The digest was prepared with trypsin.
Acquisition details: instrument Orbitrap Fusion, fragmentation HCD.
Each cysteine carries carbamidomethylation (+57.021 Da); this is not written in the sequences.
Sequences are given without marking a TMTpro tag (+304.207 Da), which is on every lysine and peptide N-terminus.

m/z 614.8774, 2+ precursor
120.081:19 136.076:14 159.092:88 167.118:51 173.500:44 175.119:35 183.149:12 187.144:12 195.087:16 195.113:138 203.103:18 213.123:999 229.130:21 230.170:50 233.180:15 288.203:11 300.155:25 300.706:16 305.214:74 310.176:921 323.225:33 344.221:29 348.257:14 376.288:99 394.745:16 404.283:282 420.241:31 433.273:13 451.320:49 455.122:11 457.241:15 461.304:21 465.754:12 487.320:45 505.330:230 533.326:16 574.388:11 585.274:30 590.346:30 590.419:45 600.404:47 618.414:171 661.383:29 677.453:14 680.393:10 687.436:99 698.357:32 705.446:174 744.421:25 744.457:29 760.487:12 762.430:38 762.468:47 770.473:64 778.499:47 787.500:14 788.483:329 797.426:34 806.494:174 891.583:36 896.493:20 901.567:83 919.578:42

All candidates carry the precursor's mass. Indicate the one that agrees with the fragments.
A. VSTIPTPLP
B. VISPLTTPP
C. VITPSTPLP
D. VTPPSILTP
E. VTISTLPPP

E.

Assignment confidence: 99%
Assignments:
* 213.12 = y2 +PP
* 310.18 = y3 +P
* 404.28 = b1 +V
* 505.33 = b2 +T
* 618.41 = b3 +I
* 705.45 = b4 +S
* 806.49 = b5 +T
* 919.58 = b6 +L
* 195.11 = y2-H2O
* 487.32 = b2-H2O
* 600.40 = b3-H2O
* 687.44 = b4-H2O
* 788.48 = b5-H2O
* 901.57 = b6-H2O
* 376.29 = a1
* 590.42 = a3
* 677.45 = a4
* 778.50 = a5
* 891.58 = a6
* 305.21 = cleaved tag